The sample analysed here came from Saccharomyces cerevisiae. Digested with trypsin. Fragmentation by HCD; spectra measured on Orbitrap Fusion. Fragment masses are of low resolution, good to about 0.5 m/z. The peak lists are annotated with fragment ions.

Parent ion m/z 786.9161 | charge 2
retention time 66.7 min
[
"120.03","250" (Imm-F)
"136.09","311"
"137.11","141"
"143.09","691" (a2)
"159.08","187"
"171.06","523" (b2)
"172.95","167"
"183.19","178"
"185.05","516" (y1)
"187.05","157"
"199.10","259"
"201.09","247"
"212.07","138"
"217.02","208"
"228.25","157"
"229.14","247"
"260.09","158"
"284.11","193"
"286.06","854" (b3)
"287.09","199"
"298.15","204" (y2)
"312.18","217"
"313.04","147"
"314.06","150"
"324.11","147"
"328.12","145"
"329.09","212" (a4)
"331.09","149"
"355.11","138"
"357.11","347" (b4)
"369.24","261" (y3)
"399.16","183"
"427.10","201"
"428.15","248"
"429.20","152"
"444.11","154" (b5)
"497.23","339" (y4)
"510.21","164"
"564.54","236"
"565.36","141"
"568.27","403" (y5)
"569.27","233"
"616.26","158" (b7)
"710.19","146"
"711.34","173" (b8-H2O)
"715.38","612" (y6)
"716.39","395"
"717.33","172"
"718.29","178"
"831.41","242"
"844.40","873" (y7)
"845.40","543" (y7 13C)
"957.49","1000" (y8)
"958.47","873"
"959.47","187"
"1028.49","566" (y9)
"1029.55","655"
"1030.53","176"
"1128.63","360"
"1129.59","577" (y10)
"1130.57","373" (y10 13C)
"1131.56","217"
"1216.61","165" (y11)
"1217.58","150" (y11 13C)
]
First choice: GLDASTALEFAQAIR[Label:13C(6)15N(4)] (prob. 0.99)
Modified residues: a heavy SILAC label on R15
Elemental formula: C62[13C]6H111N15[15N]4O23
Theoretical neutral mass: 1571.8183 Da
Precursor error: -0.4 ppm
Explained intensity: 52%
Source protein: ATP-dependent permease PDR12 (PDR12, Q02785)
Precursor neutral mass: 1571.818 Da
Residues whose order the peaks leave open: G1-L2